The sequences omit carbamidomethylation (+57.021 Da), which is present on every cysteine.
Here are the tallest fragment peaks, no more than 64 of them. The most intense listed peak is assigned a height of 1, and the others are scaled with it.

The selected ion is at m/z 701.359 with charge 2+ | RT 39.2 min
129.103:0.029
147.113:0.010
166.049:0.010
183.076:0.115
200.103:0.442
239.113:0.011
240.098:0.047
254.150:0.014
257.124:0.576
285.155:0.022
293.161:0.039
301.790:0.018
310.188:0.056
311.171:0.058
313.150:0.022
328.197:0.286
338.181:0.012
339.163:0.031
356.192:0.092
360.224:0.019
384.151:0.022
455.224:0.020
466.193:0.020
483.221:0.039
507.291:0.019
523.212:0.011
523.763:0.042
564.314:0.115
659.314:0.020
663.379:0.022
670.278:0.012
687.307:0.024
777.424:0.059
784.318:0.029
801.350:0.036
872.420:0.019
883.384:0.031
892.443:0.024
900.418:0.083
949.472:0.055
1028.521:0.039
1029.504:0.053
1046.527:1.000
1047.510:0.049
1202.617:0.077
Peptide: AQGVPGDNVGFNVK, 99%
Theoretical neutral mass: 1400.7048 Da | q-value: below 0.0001 | Protein: Elongation factor 1-alpha (TEF, Q09069) | Taxon: Sordaria macrospora | Measured neutral mass: 1400.703 Da | Stretches of unproven order: A1-Q2, N12-V13
Explained peaks: y10 1046.53 | b3 257.12 | b2 200.10 | a4 328.20 | b2-NH3 183.08 | y5 564.31 | b4 356.19 | y12 1202.62 | y7 777.42 | internal-GVPG 311.17 | y9 949.47 | y10-NH3 1029.50 | b3-NH3 240.10 | y10^2+ 523.76 | internal-PGDNV 483.22 | y10-H2O 1028.52 | b4-NH3 339.16 | y1-H2O 129.10 | y8 892.44 | internal-PGDN 384.15 | y6 663.38 | internal-QGV 285.16 | y4 507.29 | y3 360.22 | internal-GVP 254.15 | b4-H2O 338.18 | b3-H2O 239.11 | y1 147.11

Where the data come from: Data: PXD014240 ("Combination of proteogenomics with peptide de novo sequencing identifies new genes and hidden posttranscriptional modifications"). The sample comes from Sordaria macrospora. Conditions of this sample: strain: R19027 (wild type); genotype: wild type; genome: PRJNA391581; material: mycelium; time: 7 days; medium: BMM liquid medium; method: trypsin digestion, pH 8. Cleavage enzyme: trypsin.